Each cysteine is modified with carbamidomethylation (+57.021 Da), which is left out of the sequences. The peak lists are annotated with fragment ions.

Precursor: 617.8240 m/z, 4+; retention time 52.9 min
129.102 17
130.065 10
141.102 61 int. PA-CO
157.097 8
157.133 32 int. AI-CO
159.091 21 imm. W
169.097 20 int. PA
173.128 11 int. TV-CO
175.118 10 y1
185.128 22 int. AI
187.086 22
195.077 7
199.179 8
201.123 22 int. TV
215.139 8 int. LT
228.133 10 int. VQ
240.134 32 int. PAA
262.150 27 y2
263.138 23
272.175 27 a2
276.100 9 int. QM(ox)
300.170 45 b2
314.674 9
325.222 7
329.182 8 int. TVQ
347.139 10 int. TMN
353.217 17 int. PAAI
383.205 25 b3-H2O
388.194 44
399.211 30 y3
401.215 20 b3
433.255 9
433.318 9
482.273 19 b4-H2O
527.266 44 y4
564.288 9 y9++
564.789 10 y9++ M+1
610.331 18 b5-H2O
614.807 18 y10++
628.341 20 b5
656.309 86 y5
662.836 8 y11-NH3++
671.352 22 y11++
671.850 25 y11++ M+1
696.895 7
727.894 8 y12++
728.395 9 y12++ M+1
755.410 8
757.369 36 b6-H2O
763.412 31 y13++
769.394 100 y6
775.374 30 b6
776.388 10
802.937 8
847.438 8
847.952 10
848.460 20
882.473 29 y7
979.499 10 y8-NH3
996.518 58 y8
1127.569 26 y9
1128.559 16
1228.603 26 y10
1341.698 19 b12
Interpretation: LWTVQM(ox)PAAILTMNLLEQHSR
ID confidence: 0.99
Could also be: none
Chemical formula: C109H178N30O31S2; Error: -1.9 ppm; Share of listed intensity explained: 81%

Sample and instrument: Taxon: Homo sapiens. The peptides result from digestion with trypsin. Dissociation method: HCD.